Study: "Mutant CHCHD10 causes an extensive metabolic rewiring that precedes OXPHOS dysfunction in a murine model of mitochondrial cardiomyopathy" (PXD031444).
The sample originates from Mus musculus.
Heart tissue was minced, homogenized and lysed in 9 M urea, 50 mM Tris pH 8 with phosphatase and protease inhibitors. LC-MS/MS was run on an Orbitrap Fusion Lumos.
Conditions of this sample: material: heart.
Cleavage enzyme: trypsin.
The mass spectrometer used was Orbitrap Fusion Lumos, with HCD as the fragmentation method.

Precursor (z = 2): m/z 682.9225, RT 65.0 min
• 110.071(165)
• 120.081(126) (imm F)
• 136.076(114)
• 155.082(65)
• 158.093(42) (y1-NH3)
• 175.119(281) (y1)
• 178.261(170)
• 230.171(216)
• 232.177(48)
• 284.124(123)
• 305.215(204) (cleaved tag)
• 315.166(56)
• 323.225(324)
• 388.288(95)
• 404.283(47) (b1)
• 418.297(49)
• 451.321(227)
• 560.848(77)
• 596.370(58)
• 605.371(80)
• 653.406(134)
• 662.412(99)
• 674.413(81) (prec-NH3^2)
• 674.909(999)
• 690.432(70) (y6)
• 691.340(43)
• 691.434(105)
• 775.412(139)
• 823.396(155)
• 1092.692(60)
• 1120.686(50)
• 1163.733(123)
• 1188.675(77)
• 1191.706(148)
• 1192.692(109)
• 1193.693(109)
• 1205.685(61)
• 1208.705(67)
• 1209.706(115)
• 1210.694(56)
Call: [TMTpro]-VRDLFALAR
P(correct): 90%
Calculated mass: 1363.8261 Da
Matched intensity: 16%
Protein match: Mitochondrial inner membrane m-AAA protease component AFG3L2 (Afg3l2, Q8JZQ2)
Residues: 388-396
Taxon: Mus musculus
Residues the ladder does not order: R2-D3, L4-A8